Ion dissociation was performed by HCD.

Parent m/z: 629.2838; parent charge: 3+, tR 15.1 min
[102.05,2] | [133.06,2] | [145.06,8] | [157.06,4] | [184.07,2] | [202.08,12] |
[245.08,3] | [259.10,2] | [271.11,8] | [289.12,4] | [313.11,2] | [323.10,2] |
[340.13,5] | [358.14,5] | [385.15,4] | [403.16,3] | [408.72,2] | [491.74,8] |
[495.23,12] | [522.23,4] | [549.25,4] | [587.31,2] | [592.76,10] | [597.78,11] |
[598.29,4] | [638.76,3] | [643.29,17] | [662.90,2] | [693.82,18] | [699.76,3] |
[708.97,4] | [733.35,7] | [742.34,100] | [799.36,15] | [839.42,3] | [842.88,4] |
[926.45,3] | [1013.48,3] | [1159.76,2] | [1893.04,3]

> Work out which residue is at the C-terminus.
Arginine, i.e. R.

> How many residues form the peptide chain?
19 residues long.

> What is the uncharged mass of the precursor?
Result 1884.830 Da; calc: (m/z − 1.00728) × 3.

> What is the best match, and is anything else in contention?
SGGSNPTTSDSYGDRASAR, 99%

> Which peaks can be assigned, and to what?
145.06 -> b2, 184.07 -> b3-H2O, 202.08 -> b3, 259.10 -> internal GSN, 271.11 -> b4-H2O, 289.12 -> b4, 385.15 -> b5-H2O, 403.16 -> b5, 491.74 -> y9 2+, 549.25 -> y10 2+, 592.76 -> y11 2+, 643.29 -> y12 2+, 693.82 -> y13 2+, 733.35 -> y14-H2O 2+, 742.34 -> y14 2+, 799.36 -> y15 2+, 842.88 -> y16 2+